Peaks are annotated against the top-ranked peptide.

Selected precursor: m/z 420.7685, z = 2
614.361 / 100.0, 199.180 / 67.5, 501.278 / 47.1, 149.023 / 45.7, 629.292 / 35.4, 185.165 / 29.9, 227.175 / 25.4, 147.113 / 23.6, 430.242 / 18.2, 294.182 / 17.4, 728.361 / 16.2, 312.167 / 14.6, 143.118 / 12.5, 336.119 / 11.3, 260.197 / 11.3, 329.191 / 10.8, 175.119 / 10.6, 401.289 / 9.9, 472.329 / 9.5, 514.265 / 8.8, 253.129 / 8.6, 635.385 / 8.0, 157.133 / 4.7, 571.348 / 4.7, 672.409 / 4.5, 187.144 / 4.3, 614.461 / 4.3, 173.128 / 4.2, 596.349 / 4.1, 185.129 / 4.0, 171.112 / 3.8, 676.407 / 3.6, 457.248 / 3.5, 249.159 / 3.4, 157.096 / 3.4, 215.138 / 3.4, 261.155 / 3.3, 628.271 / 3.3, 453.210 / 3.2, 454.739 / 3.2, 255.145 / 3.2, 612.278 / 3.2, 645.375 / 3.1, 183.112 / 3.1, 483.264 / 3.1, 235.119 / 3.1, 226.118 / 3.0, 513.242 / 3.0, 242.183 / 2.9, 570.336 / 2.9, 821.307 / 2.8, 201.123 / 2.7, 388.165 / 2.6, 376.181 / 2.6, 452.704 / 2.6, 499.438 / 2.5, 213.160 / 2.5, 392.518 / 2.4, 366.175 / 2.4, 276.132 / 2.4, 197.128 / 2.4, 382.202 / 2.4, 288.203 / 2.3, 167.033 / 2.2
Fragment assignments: 614.361 -> y6 | 199.180 -> a2 | 501.278 -> y5 | 227.175 -> b2 | 430.242 -> y4 | 312.167 -> y3-NH3 | 329.191 -> y3 | 175.119 -> y1 | 157.133 -> internal IA-CO | 596.349 -> y6-H2O | 185.129 -> internal IA | 483.264 -> y5-H2O
Peptide: ILIATPGR
Confidence in the match: 85%
Alternatives: LIIATPGR (confidence 10%)
The sequence fits with Ile and with Leu.
Chemical formula: C38H69N11O10; Observed mass: 839.522 Da

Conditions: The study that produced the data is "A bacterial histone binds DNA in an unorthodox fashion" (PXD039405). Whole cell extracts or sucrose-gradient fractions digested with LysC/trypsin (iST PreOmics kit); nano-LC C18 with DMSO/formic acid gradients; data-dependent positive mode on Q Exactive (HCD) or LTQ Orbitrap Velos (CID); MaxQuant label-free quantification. Conditions of this sample: organism: Bdellovibrio bacteriovorus; material: cells; extract: whole cell extract; method: Q Exactive, HCD, 120 min gradient. The protease used was trypsin. Spectra were acquired by HCD fragmentation.